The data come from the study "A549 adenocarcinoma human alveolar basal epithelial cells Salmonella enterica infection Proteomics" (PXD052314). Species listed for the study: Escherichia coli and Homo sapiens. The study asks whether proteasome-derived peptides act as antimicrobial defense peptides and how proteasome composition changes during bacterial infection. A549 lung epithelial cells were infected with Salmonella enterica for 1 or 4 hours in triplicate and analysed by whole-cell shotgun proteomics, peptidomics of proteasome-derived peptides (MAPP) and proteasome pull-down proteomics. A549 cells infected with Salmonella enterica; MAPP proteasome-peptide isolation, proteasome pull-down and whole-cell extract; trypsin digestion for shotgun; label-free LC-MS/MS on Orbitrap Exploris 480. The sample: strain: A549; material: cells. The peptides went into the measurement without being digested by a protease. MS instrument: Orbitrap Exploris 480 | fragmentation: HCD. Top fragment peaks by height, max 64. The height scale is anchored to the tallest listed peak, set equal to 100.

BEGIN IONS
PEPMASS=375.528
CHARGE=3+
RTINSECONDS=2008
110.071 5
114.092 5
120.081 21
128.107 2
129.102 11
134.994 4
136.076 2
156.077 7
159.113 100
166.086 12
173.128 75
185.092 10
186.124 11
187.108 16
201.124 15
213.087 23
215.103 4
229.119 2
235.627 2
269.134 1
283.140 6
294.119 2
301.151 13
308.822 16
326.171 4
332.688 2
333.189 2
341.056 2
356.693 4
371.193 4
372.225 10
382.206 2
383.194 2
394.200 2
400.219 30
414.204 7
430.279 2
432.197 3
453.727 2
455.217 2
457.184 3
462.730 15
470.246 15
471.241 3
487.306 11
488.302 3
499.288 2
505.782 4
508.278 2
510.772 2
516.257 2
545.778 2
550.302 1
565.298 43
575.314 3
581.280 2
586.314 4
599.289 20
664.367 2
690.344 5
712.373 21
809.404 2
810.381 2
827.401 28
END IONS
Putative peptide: SLPDLEGRTH
Assignment confidence: 99%
Modified residues: none
Theoretical neutral mass: 1123.5622 Da
Explained intensity: 38%
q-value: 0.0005
Source protein: 26S proteasome regulatory subunit 7 (PSMC2, P35998)
Residues: 344-353
Protein's organism: Homo sapiens
Observed mass: 1123.562 Da
Fragment ions: imm. H 110.071; y1 156.077; a2 173.128; b2 201.124; y4^2+ 235.627; y8^3+ 308.822; LPD internal 326.171; y6^2+ 356.693; y7^2+ 414.204; y8-H2O^2+ 453.727; PDLE internal 455.217; y8^2+ 462.730; y4 470.246; b5-H2O 508.278; y5-H2O 581.280; y5 599.289; y6 712.373; y7-NH3 810.381; y7 827.401